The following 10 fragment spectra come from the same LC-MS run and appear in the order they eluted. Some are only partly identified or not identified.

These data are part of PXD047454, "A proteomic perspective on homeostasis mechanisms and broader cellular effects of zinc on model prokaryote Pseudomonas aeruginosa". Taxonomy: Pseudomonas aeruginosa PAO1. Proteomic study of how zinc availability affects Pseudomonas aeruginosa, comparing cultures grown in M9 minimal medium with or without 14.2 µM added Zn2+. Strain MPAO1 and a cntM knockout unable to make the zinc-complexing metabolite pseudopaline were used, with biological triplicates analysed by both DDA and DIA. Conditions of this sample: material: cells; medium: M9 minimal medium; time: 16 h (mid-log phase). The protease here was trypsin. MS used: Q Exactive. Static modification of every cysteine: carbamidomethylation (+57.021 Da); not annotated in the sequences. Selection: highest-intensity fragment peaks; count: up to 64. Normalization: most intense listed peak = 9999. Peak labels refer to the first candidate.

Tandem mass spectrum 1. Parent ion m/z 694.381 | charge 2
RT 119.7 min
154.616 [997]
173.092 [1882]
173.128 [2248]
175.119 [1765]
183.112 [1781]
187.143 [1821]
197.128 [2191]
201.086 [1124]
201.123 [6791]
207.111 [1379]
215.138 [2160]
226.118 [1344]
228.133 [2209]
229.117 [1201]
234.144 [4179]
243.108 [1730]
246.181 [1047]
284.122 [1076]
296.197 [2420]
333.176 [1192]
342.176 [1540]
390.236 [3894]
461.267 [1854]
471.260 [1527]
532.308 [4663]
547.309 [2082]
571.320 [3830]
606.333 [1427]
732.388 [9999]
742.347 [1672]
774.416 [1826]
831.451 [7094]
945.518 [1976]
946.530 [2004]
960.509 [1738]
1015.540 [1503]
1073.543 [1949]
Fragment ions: 234.144 y2+ +SK | 390.236 y4+ +GV | 461.267 y5+ +A | 532.308 y6+ +A | 732.388 y8+ +AE | 831.451 y9+ +V | 1073.543 y11+ +NQ | 201.123 b2+ +VT | 471.260 y10-H2O++ | 183.112 b2-H2O+ | 296.197 b3-H2O+ | 173.128 a2+ | 173.092 internal AE-CO | 187.143 internal TI-CO | 197.128 internal TI-H2O | 201.086 internal AE | 215.138 internal TI | 228.133 internal IN | 243.108 internal NQ | 342.176 internal NQV
Putative peptide: VTINQVAEAAGVSK selected as M+1
Estimated probability: 0.98
Formula: C59H103N17O21
Cleavages seen: 8 of 13
Measured neutral mass: 1386.747 Da (M+1 peak)

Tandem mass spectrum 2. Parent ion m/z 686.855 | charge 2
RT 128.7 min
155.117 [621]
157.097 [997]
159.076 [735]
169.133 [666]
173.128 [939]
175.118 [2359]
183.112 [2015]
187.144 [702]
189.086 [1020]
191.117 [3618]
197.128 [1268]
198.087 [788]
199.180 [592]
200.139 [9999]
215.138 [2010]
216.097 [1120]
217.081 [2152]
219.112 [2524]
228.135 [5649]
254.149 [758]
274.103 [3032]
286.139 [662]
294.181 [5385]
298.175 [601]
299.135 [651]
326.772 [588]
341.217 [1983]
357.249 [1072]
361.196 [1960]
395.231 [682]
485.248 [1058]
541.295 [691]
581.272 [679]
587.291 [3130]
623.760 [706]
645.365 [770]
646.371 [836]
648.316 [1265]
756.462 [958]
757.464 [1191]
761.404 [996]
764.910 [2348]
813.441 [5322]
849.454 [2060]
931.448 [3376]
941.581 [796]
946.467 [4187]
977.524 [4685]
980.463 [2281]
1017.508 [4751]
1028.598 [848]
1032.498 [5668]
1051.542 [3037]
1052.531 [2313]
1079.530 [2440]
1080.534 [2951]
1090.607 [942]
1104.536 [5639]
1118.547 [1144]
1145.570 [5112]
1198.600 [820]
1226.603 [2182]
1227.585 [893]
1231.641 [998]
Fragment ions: 294.181 y2+ +FK | 931.448 y9+ | 1032.498 y10+ +T | 1145.570 y11+ +L | 228.135 b2+ +NL | 341.217 b3+ +L | 980.463 b10+ | 1079.530 b11+ +V | 1226.603 b12+ +F | 200.139 a2+ | 1051.542 a11+ | 1198.600 a12+ | 1080.534 b11+ iso1
Putative peptide: NLLTGAGTETVFK, carrying a sodium ion in place of a proton (+21.982 Da) at an undetermined site
Estimated probability: 0.90
Measured neutral mass: 1371.695 Da

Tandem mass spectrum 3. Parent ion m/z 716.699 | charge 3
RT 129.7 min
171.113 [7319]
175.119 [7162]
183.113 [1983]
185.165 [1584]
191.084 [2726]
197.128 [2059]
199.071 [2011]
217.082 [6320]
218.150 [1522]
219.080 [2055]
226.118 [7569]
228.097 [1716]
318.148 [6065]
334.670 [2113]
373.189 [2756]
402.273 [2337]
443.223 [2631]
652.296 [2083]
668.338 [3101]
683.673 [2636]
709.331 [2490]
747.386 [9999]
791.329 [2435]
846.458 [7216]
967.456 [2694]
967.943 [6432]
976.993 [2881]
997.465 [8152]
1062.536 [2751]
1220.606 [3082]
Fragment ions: 218.150 y2+ +AK | 402.273 y4+ +AI | 747.386 y7+ +SEE | 846.458 y8+ +V | 1062.536 y10+ +SE | 1220.606 y12+ +SA | 683.673 y20+++ | 171.113 b2+ +VA | 443.223 b5+ +ASN | 668.338 b7+ +PQ | 373.189 internal PQF
Putative peptide: VAASNPQFLSASEVSEEAIAK
Estimated probability: 0.90
Formula: C93H150N24O34
Cleavages seen: 10 of 20
Measured neutral mass: 2147.075 Da
Specificity: one end was not made by the enzyme

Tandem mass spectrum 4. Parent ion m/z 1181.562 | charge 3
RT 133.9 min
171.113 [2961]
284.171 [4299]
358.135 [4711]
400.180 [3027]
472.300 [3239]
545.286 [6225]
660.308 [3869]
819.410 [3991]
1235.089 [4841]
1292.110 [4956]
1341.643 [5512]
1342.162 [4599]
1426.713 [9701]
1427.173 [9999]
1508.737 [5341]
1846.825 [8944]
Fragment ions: 284.171 y2+ +HK | 545.286 y4+ +NF | 660.308 y5+ +D | 1846.825 y15+ | 1235.089 y21++ | 1292.110 y22++ +N | 1341.643 y23++ +V | 171.113 b2+ +AV | 400.180 b4+ +ND | 358.135 internal NDQ
Putative peptide: AVNDQYGIVNGHVETVHSYTN(deam)DQNLIDNFHK
Estimated probability: 0.35
Could also be: AVNDQYGIVNGHVETVHSYTNDQN(deam)LIDNFHK 0.30; AVNDQYGIVN(deam)GHVETVHSYTNDQNLIDNFHK 0.10; AVNDQYGIVNGHVETVHSYTNDQ(deam)NLIDNFHK 0.10; something unlisted 0.15
Measured neutral mass: 3541.664 Da

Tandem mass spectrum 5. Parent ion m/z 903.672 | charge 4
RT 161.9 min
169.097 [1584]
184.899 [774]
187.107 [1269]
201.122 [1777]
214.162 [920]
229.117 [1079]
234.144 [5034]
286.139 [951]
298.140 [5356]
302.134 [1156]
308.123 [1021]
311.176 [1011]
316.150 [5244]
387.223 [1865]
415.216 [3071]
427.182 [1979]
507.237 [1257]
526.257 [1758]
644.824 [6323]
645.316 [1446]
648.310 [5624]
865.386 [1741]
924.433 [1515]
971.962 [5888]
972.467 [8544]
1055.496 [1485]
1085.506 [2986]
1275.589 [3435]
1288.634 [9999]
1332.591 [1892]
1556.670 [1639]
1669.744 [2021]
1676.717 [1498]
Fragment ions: 234.144 y2+ +SK | 507.237 y5+ +SAD | 865.386 y8+ +KDD | 1288.634 y12+ | 644.824 y12++ | 971.962 y18++ | 648.310 y18+++ | 1332.591 y25++ | 201.122 b2+ +LS | 316.150 b3+ +D | 415.216 b4+ +V | 1275.589 b12+ | 1556.670 b15+ +D(na)GS | 1669.744 b16+ +L | 298.140 b3-H2O+ | 387.223 a4+ | 169.097 internal PA | 229.117 internal ID | 302.134 internal SDV | 308.123 internal SGY | 427.182 internal PAEE | 972.467 y18++ iso1
Putative peptide: LSDVLSGYIDPDDGSLPAEEVEPVNLKDDSADSK with a sodium ion in place of a proton (+21.982 Da) (unlocalised)
Estimated probability: 0.40
Could also be: something unlisted 0.60
Measured neutral mass: 3610.659 Da

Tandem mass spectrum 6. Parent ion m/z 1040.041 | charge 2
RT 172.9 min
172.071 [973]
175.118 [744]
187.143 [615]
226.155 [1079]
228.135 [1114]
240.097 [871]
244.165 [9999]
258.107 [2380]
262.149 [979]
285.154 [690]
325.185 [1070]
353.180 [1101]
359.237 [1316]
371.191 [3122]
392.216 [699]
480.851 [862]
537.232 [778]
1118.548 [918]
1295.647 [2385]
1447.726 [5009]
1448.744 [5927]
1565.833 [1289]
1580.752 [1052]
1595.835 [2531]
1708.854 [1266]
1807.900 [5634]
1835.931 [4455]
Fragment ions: 175.118 y1+ +R | 359.237 y3+ +AL | 1447.726 y12+ | 258.107 b2+ +EQ | 371.191 b3+ +I | 240.097 b2-H2O+ | 353.180 b3-H2O+
Putative peptide: EQIIFPEIDYDKIDALR selected as M+1
Estimated probability: 0.85
Could also be: something unlisted 0.15
Formula: C95H148N22O30
Cleavages seen: 5 of 16
Measured neutral mass: 2078.067 Da (M+1 peak)

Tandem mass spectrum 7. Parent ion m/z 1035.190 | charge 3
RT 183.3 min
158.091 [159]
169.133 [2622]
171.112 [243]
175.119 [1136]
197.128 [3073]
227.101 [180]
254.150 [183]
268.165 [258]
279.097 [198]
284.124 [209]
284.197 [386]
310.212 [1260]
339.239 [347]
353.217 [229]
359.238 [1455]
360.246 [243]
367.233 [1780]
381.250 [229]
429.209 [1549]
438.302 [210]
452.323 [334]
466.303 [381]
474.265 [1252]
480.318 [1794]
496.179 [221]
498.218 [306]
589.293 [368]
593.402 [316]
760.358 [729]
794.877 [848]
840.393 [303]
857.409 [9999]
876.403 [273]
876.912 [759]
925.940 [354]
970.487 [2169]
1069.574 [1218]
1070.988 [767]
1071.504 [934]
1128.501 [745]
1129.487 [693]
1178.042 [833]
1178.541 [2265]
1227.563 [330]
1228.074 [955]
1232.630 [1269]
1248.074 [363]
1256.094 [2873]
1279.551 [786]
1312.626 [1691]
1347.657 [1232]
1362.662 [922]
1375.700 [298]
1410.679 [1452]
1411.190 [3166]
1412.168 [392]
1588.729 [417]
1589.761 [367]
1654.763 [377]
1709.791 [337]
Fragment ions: 175.119 y1+ +R | 359.238 y3+ +AI | 474.265 y4+ +D | 589.293 y5+ +D | 760.358 y7+ +GN | 857.409 y8+ +P | 429.209 y8++ | 970.487 y9+ +I | 1069.574 y10+ +V | 1232.630 y11+ +Y | 1347.657 y12+ +D | 1654.763 y15+ +E(na)GV | 876.403 y16++ +P | 1070.988 y20++ | 1128.501 y21++ +D | 1178.042 y22++ +V | 1227.563 y23++ +V | 1256.094 y24++ +G | 1312.626 y25++ +I | 1410.679 y27++ +PV | 171.112 b2+ +LG | 284.197 b3+ +I | 381.250 b4+ +P | 480.318 b5+ +V | 593.402 b6+ +I | 158.091 y1-NH3+ | 840.393 y8-NH3+ | 452.323 a5+ | 169.133 internal PV-CO | 197.128 internal PV | 268.165 internal GIP | 279.097 internal DY | 310.212 internal IPV | 367.233 internal GIPV | 466.303 internal PVIGV | 1178.541 y22++ iso1 | 1411.190 y27++ iso1
Putative peptide: LGIPVIGVVDTNSSPEGVDYVIPGNDDAIR and a sodium ion in place of a proton (+21.982 Da), position not fixed by the fragments
Estimated probability: 0.90
Measured neutral mass: 3102.548 Da

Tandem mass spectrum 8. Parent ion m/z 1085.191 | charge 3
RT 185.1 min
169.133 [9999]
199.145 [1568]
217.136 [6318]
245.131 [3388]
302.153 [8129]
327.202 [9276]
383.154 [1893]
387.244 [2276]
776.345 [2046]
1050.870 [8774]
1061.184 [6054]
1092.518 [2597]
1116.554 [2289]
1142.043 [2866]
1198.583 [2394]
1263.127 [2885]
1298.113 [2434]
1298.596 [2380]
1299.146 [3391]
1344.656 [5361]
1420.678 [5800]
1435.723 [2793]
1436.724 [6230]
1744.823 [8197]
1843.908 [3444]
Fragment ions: 1435.723 y15+ | 1092.518 y21++ | 1142.043 y22++ +V | 1198.583 y23++ +L | 1263.127 y24++ +E | 1298.596 y25++ +A | 245.131 b2+ +LM | 302.153 b3+ +G | 1298.113 b25++ | 217.136 a2+
Putative peptide: LMGLDQAELVN(deam)SFDHFTGTNASGSTVQSLGR
Estimated probability: 0.50
Could also be: LMGLDQAELVNSFDHFTGTN(deam)ASGSTVQSLGR 0.25; something unlisted 0.25
Measured neutral mass: 3252.551 Da

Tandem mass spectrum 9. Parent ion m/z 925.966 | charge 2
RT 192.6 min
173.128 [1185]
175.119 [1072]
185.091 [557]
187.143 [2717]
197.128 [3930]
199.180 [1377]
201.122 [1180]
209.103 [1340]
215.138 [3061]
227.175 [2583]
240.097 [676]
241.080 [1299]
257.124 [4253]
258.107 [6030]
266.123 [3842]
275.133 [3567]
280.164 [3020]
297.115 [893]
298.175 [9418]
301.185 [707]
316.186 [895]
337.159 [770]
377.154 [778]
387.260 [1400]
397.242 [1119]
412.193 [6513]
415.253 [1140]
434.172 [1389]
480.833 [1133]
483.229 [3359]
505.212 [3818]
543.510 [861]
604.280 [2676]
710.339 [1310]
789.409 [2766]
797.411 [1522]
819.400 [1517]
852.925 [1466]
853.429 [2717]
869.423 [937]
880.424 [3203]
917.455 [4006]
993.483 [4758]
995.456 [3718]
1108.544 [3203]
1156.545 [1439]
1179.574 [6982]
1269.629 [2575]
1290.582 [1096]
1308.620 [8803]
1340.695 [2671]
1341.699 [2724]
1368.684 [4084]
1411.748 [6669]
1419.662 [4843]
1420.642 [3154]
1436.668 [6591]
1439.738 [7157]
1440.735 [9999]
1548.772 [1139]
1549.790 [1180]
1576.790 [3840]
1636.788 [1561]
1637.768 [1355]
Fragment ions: 275.133 y2+ +QQ | 412.193 y3+ +H | 483.229 y4+ +A | 995.456 y8+ | 1108.544 y9+ +I | 1179.574 y10+ +A | 1308.620 y11+ +E | 1436.668 y12+ +Q | 1636.788 y14+ +TV | 869.423 y15++ +T | 215.138 b2+ +IT | 316.186 b3+ +T | 415.253 b4+ +V | 993.483 b9+ | 1156.545 b10+ +Y | 1269.629 b11+ +I | 1368.684 b12+ +V | 1439.738 b13+ +A | 1576.790 b14+ +H | 852.925 b15++ +Q | 257.124 y2-H2O+ | 258.107 y2-NH3+ | 1419.662 y12-NH3+ | 197.128 b2-H2O+ | 298.175 b3-H2O+ | 397.242 b4-H2O+ | 187.143 a2+ | 387.260 a4+ | 1340.695 a12+ | 1411.748 a13+ | 917.455 parent-NH3++ | 173.128 internal TV-CO | 201.122 internal TV | 209.103 internal AH | 266.123 internal HQ | 337.159 internal AHQ | 853.429 b15++ iso1 | 1341.699 a12+ iso1 | 1440.735 b13+ iso1
Putative peptide: ITTVQEAIDYIVAHQQ, carrying a sodium ion in place of a proton (+21.982 Da) at an undetermined site
Estimated probability: 0.90
Measured neutral mass: 1849.917 Da

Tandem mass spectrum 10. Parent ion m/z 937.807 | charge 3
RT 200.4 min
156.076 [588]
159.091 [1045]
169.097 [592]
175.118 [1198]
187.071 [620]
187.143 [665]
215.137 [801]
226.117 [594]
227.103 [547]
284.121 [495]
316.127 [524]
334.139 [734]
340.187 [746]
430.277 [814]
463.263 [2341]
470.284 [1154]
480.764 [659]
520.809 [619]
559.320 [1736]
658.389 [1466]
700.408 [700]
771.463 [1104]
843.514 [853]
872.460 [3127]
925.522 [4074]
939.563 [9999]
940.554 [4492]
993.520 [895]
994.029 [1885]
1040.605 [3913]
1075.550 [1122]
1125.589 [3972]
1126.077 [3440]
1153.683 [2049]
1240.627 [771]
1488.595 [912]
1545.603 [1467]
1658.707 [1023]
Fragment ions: 175.118 y1+ +R | 430.277 y4+ +AAL | 559.320 y5+ +E | 658.389 y6+ +V | 771.463 y7+ +L | 939.563 y9+ +PA | 470.284 y9++ | 1040.605 y10+ +T | 520.809 y10++ | 1153.683 y11+ +I | 872.460 y17++ | 993.520 y19++ +LE | 1125.589 y21++ +TY | 187.071 b2+ +EG | 334.139 b3+ +F | 1488.595 b13+ | 1658.707 b15+ +GL | 316.127 b3-H2O+ | 169.097 internal PA | 187.143 internal IT-CO | 215.137 internal IT | 227.103 internal EP | 340.187 internal LEP | 994.029 y19++ iso1
Putative peptide: EGFEVTYLEPGEDGLITPALVEAALR and a sodium ion in place of a proton (+21.982 Da), position not fixed by the fragments
Estimated probability: 0.90
Measured neutral mass: 2810.399 Da